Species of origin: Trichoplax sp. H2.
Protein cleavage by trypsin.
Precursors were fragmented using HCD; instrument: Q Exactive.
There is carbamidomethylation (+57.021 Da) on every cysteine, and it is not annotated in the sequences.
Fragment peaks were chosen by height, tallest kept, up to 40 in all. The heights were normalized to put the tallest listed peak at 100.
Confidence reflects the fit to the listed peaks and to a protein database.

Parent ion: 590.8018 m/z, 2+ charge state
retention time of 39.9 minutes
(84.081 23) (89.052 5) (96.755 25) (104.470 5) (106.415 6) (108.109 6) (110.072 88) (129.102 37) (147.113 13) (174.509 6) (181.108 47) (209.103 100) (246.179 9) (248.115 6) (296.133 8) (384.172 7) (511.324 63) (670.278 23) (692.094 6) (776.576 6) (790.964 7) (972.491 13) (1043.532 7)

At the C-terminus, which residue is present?
Lysine (K)

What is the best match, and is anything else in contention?
HASSSAEPPAVK
How sure: high

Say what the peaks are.
84.081 is imm(K-NH3), 110.072 is imm(H), 129.102 is y1-H2O, 147.113 is y1, 181.108 is a2, 209.103 is b2, 246.179 is y2, 296.133 is b3, 384.172 is b8++, 511.324 is y5, 670.278 is b7, 972.491 is y10, 1043.532 is y11

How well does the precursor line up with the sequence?
By calculation the m/z is 590.8015, which means an error of +0.5 ppm.

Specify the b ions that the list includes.
b2, b3, b7 and b8.

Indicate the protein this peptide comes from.
Photolyase/cryptochrome alpha/beta domain-containing protein (TRIADDRAFT_18352, B3RK18, Trichoplax adhaerens), residues 266 to 277 (shared; other genes: 1).